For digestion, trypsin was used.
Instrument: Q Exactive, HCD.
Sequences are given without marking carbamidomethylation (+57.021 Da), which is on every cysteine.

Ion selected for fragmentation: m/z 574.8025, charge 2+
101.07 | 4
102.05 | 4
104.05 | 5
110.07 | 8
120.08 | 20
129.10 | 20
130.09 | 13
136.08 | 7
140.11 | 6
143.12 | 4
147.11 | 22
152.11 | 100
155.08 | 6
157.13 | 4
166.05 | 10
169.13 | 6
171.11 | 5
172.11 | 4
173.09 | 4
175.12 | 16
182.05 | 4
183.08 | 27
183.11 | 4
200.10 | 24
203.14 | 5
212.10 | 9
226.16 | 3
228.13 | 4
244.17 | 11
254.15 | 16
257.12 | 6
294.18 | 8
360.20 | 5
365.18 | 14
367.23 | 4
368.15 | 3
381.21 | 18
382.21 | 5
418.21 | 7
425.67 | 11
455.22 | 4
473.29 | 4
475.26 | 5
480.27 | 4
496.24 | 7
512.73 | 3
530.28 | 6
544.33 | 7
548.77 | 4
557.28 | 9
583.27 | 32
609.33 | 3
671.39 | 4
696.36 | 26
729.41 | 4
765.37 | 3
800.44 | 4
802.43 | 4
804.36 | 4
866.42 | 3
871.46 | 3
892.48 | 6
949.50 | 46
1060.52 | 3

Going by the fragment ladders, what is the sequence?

Converting the precursor at m/z 574.8025 (2+) to neutral mass gives 1147.590 Da.

The y ladder begins at 19.018 (water plus a proton) and is read from the C-terminus:
y1 147.11: +128.09 = K
y2 294.18: +147.07 = F
y3 381.21: +87.03 = S
y4 496.24: +115.03 = D
y5 583.27: +87.03 = S
y6 696.36: +113.09 = L/I
y ion 892.48: +196.12 = a gap that may be P + V (this step gives no order)
y ion 949.50: +57.02 = G
Whole peptide (MH+) minus the last y ion: 199.10 = a gap that may be A + Q (this step gives no order)

The b series goes from the N-terminus, and its starting value is a proton (1.007):
b2 200.10: +199.09 = a gap that may be A + Q (this step gives no order)
b3 257.12: +57.02 = G

These steps get as far as {199.09}G{196.12}LSDSFK, leaving the gaps open. Any L could be I.

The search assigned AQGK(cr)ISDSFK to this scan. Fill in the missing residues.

- AQ: calculated 199.096, observed 199.09
- K(cr): calculated 196.121, observed 196.12
Peptide mass: 1147.587 Da (calculated).

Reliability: very strong, 99%
Fragment annotation: 147.11: y1, 294.18: y2, 381.21: y3, 496.24: y4, 583.27: y5, 696.36: y6, 892.48: y7, 949.50: y8, 200.10: b2, 257.12: b3, 129.10: y1-H2O, 130.09: y1-NH3, 1060.52: y9-NH3, 530.28: y9-H2O++, 183.08: b2-NH3, 172.11: a2, 226.16: internal GK(cr)-CO, 254.15: internal GK(cr), 367.23: internal GK(cr)I, 382.21: internal QGK(cr), 101.07: imm. Q, 120.08: imm. F